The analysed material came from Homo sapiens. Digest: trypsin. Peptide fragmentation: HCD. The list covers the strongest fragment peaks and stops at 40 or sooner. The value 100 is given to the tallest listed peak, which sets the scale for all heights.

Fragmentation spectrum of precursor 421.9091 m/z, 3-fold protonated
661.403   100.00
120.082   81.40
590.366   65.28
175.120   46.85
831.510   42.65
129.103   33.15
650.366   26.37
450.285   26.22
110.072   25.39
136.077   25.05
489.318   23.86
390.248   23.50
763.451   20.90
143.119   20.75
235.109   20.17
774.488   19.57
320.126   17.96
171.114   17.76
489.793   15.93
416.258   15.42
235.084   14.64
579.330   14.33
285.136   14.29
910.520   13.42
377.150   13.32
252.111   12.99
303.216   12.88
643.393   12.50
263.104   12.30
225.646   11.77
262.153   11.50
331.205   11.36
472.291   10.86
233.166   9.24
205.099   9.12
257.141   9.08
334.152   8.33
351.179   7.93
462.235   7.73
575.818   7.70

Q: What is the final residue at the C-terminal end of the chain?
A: Arginine, symbol R.

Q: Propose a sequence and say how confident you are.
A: IGDFGLATVKSR
Est. probability: 0.99

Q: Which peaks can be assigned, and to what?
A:
- y6, 661.403
- imm. F, 120.082
- y5, 590.366
- y1, 175.120
- y8, 831.510
- y4, 489.318
- y3, 390.248
- a2, 143.119
- internal DF-CO, 235.109
- y7, 774.488
- internal GDF, 320.126
- b2, 171.114
- y9^2, 489.793
- y8^2, 416.258
- internal GDFG, 377.150
- y6-H2O, 643.393
- internal DF, 263.104
- y2, 262.153
- y6^2, 331.205
- y4-NH3, 472.291
- internal FG, 205.099
- y11^2, 575.818

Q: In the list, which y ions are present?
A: y1, y2, y3, y4, y5, y6, y7, y8, y9 and y11.

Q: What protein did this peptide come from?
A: Serine/threonine-protein kinase B-raf (BRAF, P15056), residues 592 to 603 (not unique: other genes encoding it, 1).